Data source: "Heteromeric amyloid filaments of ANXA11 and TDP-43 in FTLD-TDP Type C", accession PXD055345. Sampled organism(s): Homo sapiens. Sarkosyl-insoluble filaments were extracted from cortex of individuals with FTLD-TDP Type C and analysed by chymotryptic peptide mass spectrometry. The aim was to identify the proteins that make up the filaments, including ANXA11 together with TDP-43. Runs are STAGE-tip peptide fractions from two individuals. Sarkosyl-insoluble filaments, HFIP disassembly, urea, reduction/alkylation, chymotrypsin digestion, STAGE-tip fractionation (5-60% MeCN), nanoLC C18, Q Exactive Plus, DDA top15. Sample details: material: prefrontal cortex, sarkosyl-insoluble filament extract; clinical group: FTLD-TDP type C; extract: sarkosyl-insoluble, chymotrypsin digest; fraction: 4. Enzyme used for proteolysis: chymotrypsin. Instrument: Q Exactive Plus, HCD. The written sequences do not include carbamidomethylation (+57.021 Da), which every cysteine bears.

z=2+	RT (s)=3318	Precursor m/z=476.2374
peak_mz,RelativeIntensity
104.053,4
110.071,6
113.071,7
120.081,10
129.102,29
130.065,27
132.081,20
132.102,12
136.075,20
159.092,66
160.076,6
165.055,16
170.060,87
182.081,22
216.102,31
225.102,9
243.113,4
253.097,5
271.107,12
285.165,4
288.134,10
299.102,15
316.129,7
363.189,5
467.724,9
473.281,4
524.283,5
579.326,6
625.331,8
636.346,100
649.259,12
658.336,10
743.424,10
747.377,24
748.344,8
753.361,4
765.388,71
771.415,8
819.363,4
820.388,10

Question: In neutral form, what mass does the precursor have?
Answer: The calculation (m/z − 1.00728) × 2 returns 950.460 Da.

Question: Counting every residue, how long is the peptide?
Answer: 8 residues.

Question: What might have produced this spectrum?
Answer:
1. WEGARGLY 99%

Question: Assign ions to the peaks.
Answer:
ion	m/z
y6	636.346
y7	765.388
W immonium	159.092
y7-H2O	747.377
y1	182.081
Y immonium	136.075
a2	288.134
parent-NH3^2+	467.724
b2	316.129
y5	579.326
int. GAR	285.165
b7-NH3	753.361

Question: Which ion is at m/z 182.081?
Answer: The signal at m/z 182.081 is annotated y1: the last residue (Y), charge 1+.

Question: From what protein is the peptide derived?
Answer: Pyruvate carboxylase, mitochondrial (PC, P11498), residues 838 to 845.